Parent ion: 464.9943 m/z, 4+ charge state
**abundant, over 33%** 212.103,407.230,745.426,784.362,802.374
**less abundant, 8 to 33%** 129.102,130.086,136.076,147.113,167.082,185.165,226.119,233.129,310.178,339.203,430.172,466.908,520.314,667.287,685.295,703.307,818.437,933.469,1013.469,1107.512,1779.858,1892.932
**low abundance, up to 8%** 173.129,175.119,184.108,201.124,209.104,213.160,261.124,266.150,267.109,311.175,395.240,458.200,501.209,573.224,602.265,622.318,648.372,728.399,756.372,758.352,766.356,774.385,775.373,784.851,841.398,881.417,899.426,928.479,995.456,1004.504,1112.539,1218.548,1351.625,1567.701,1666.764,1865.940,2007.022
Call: YEHATTVPNVPQIPYK
Posterior probability: 0.99
Modifications: none
Elemental formula: C86H129N21O25
Calculated monoisotopic mass: 1855.9468 Da
Intensity explained: 67%
Cleavages seen: 12 of 15
Observed mass: 1855.948 Da
Peptide ends: one end was not made by the enzyme
Explained peaks:
y1-H2O 129.102
y1-NH3 130.086
immonium Y 136.076
y1 147.113
int. TV-CO 173.129
int. PN-CO 184.108
int. TV 201.124
int. HA 209.104
int. PN 212.103
int. PQ 226.119
int. PY-CO 233.129
int. PY 261.124
int. EH 267.109
y2 310.178
int. PQI 339.203
y3 407.230
b3 430.172
b4 501.209
y4 520.314
y5 648.372
b6-H2O 685.295
b6 703.307
y6-NH3 728.399
y6 745.426
b7-H2O 784.362
b7 802.374
b8-H2O 881.417
b8 899.426
b9-H2O 995.456
b9 1013.469
b10 1112.539

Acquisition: The sample: strain: Vero; material: cell culture supernatant; extract: SP3 bead-based trypsin digest. Digestion enzyme: trypsin. Source instrument: Q Exactive.